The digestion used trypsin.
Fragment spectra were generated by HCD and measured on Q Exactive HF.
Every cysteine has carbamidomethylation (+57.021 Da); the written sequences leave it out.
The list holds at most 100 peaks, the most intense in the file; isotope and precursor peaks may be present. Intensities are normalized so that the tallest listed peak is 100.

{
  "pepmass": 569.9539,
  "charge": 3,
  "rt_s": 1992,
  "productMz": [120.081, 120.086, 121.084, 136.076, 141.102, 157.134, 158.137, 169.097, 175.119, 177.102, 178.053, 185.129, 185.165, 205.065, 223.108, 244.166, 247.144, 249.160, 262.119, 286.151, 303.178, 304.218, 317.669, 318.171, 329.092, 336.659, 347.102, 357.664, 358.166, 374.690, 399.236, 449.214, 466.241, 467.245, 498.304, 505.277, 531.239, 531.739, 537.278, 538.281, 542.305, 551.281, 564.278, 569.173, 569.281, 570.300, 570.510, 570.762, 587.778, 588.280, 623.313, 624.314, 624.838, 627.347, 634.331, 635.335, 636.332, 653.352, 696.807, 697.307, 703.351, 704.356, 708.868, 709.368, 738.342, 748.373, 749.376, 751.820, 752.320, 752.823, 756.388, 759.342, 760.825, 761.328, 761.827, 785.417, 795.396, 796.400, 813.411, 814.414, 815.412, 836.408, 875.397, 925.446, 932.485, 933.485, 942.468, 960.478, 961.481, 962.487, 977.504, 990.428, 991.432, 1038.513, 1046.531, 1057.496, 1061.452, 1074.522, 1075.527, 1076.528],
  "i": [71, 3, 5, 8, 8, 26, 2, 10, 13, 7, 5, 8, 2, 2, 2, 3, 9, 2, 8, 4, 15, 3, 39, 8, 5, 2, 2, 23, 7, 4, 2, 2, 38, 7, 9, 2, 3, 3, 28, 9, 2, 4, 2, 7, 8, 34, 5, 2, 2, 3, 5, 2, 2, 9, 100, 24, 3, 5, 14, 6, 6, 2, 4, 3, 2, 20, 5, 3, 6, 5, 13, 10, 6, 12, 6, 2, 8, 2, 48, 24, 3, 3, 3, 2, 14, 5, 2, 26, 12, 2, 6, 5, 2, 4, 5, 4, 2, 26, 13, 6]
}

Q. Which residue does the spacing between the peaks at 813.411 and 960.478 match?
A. The difference is 147.067, which corresponds to phenylalanine (F), residue mass 147.068.

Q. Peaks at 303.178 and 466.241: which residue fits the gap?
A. gap=163.063; residue=tyrosine (Y); residue mass=163.063

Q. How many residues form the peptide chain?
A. 15 residues long.

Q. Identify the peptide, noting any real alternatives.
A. ERIVEEGFNPAYGAR
Est. probability: 99%

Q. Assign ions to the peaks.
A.
* 120.08 = imm. F
* 121.08 = imm. F isotope
* 136.08 = imm. Y
* 141.10 = int PA-CO
* 169.10 = int PA
* 175.12 = y(1)
* 262.12 = int FN
* 286.15 = b(2)
* 303.18 = y(3)
* 317.67 = y(6)++
* 318.17 = y(6)++ isotope
* 374.69 = y(7)++
* 399.24 = b(3)
* 449.21 = y(4)-NH3
* 466.24 = y(4)
* 467.25 = y(4) isotope
* 498.30 = b(4)
* 537.28 = y(5)
* 538.28 = y(5) isotope
* 564.28 = precursor-NH3+++
* 627.35 = b(5)
* 634.33 = y(6)
* 635.34 = y(6) isotope
* 636.33 = y(6) 2nd isotope
* 748.37 = y(7)
* 749.38 = y(7) isotope
* 756.39 = b(6)
* 785.42 = a(7)
* 795.40 = b(7)-H2O
* 796.40 = b(7)-H2O isotope
* 813.41 = b(7)
* 814.41 = b(7) isotope
* 815.41 = b(7) 2nd isotope
* 932.49 = a(8)
* 933.49 = a(8) isotope
* 942.47 = b(8)-H2O
* 960.48 = b(8)
* 961.48 = b(8) isotope
* 962.49 = b(8) 2nd isotope
* 1046.53 = a(9)
* 1057.50 = b(9)-NH3
* 1074.52 = b(9)
* 1075.53 = b(9) isotope
* 1076.53 = b(9) 2nd isotope

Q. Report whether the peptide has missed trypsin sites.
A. missed=1; after R2.

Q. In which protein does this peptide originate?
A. ATP-dependent Clp protease regulatory subunit (clpC, Q55662), residues 752 to 766.

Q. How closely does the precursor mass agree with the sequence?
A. m/z (calc) = 569.9532; error = +1.3 ppm.